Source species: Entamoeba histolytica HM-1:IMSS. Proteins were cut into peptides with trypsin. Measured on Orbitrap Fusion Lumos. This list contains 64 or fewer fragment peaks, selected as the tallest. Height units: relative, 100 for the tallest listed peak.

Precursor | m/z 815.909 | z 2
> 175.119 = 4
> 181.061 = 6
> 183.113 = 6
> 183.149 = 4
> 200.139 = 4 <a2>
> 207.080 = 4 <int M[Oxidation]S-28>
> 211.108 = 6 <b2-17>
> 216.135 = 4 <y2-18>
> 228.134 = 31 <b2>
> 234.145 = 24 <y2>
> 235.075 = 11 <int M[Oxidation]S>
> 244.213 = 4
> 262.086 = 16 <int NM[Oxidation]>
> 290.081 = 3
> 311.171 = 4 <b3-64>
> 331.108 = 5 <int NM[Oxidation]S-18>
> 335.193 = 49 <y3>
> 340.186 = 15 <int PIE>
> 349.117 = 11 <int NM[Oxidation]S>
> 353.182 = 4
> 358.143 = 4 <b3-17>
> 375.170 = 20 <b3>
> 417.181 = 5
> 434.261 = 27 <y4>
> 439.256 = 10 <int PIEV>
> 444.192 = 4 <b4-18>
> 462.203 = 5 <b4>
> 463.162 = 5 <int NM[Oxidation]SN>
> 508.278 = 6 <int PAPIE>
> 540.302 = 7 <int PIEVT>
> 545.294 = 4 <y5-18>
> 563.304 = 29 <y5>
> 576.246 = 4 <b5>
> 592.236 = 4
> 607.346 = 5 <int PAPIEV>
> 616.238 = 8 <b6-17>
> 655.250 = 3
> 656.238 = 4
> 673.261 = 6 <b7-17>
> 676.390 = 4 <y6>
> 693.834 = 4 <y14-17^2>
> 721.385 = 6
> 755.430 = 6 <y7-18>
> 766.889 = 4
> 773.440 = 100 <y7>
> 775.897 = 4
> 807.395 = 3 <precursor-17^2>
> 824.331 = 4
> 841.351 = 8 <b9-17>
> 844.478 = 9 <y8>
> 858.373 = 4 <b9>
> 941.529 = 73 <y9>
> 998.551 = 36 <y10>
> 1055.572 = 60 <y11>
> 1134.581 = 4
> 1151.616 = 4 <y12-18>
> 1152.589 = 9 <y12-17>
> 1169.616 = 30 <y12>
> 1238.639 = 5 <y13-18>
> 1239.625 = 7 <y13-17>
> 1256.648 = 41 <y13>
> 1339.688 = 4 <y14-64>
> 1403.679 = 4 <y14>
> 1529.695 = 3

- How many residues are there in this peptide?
  16 residues in total.

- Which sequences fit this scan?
  LNM[Oxidation]SNGGPAPIEVTSK, almost certain

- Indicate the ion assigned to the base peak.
  Ion: y7. m/z: 773.440. Corresponds to the last 7 residues (PIEVTSK), charge 1+.

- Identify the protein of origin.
  Phosphoglucomutase (PGM, O15820), residues 132 to 147.

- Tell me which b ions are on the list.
  b2, b3, b4, b5 and b9.